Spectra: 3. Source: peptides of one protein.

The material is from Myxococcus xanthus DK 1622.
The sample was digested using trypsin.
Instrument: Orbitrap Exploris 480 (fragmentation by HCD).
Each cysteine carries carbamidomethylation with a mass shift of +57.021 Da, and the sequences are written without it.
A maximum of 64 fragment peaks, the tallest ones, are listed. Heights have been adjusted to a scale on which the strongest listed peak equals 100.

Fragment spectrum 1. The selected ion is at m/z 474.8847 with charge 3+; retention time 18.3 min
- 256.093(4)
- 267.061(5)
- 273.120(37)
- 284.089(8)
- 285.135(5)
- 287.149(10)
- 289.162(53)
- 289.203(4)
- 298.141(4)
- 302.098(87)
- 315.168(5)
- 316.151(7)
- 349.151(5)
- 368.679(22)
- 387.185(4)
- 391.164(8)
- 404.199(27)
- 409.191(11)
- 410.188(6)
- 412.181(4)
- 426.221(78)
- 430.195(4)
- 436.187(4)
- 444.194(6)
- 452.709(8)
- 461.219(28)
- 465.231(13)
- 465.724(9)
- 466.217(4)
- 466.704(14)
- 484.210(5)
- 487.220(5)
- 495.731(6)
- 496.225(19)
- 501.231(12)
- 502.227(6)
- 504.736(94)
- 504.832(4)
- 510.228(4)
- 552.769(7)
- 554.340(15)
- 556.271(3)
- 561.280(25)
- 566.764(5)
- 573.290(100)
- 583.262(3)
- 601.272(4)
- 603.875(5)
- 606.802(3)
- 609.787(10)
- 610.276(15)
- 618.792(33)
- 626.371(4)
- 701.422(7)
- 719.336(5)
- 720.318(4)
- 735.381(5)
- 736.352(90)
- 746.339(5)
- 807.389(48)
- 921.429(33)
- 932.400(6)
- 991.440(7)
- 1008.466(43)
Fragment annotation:
- y3, 289.162
- y4, 426.221
- y5, 573.290
- y5++, 287.149
- y6, 736.352
- y6++, 368.679
- y7, 807.389
- y7++, 404.199
- y8, 921.429
- y8++, 461.219
- y9, 1008.466
- y9++, 504.736
- y10++, 561.280
- y11++, 618.792
- b3, 302.098
- y4-NH3, 409.191
- y8-NH3++, 452.709
- y9-NH3, 991.440
- y9-H2O++, 495.731
- y9-NH3++, 496.225
- y10-NH3++, 552.769
- y11-H2O++, 609.787
- y11-NH3++, 610.276
- b3-H2O, 284.089
- internal SNA, 273.120
- internal FH, 285.135
- internal DLS-H2O, 298.141
- internal LSN, 315.168
- internal DLS, 316.151
- internal NAY, 349.151
- internal ADLS, 387.185
- internal DLSN, 430.195
Top candidate: DADLSNAYFHGGR (very high, 99%)

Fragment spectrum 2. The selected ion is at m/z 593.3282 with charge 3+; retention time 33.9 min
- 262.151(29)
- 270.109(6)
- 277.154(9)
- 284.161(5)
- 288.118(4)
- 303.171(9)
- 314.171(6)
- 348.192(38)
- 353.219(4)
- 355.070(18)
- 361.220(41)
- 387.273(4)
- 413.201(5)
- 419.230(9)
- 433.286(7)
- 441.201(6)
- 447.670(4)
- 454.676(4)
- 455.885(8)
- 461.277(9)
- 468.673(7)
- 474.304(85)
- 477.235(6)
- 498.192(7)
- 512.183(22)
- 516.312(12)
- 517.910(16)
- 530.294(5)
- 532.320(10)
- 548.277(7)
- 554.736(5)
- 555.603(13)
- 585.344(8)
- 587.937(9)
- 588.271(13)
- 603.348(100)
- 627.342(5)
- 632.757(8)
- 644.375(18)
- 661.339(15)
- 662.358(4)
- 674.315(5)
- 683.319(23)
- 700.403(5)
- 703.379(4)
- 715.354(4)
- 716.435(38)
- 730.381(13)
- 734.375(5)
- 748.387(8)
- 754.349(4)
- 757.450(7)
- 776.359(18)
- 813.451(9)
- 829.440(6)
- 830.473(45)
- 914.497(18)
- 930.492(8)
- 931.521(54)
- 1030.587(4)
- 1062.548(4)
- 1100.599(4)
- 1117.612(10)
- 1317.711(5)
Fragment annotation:
- y2, 262.151
- y3, 361.220
- y4, 474.304
- y5, 603.348
- y6, 716.435
- y7, 830.473
- y8, 931.521
- y9, 1030.587
- y10, 1117.612
- y12, 1317.711
- b3, 348.192
- b4, 461.277
- b5, 532.320
- b7, 748.387
- b10, 1062.548
- y7-NH3, 813.451
- y8-NH3, 914.497
- y10-NH3, 1100.599
- b7-H2O, 730.381
- b8-H2O, 829.440
- b9-H2O, 930.492
- internal AES-H2O, 270.109
- internal YL, 277.154
- internal AES, 288.118
- internal LAE, 314.171
- internal AYLA, 419.230
- internal YLAE, 477.235
Top candidate: LAYLAESVTNLELVSR (very high, 99%)

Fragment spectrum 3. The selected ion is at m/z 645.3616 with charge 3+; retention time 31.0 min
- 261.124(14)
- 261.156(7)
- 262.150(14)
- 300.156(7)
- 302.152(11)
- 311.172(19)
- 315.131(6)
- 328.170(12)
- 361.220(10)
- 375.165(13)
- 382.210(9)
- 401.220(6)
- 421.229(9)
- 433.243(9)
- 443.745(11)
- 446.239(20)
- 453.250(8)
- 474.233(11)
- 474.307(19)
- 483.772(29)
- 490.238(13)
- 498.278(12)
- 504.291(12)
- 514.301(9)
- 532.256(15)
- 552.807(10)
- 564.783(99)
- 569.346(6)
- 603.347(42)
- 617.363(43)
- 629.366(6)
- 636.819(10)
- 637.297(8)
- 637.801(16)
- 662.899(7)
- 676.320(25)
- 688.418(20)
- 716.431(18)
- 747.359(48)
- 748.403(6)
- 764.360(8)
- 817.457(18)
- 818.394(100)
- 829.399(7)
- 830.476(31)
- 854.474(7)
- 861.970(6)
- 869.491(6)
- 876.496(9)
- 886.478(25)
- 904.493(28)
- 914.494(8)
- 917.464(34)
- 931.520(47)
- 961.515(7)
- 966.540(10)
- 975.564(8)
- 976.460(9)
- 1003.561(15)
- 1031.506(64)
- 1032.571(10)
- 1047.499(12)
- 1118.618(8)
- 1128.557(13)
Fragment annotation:
- y2, 262.150
- y3, 361.220
- y4, 474.307
- y5, 603.347
- y6, 716.431
- y7, 830.476
- y8, 931.520
- b4, 504.291
- b6, 688.418
- b7, 817.457
- b8, 904.493
- b9, 1003.561
- b10++, 552.807
- y8-NH3, 914.494
- b8-H2O, 886.478
- b8-H2O++, 443.745
- a8, 876.496
- a9, 975.564
Top candidate: RLAYLAESVTNLELVSR (very high, 99%)
Probably mixed in: YPNVAAWWER (2+, m/z 646.31): b2 261.124, b3 375.165, b4 474.233, y3 490.238, y4 676.320, y5 747.359, y6 818.394, y7 917.464, y8 1031.506, y9 1128.557

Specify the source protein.
Pentapeptide repeat protein (MXAN_5913, Q1CZX3).

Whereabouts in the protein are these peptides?
DADLSNAYFHGGR (82-94), RLAYLAESVTNLELVSR (404-420), LAYLAESVTNLELVSR (405-420).

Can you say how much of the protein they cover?
Coverage 6% (30/502 residues).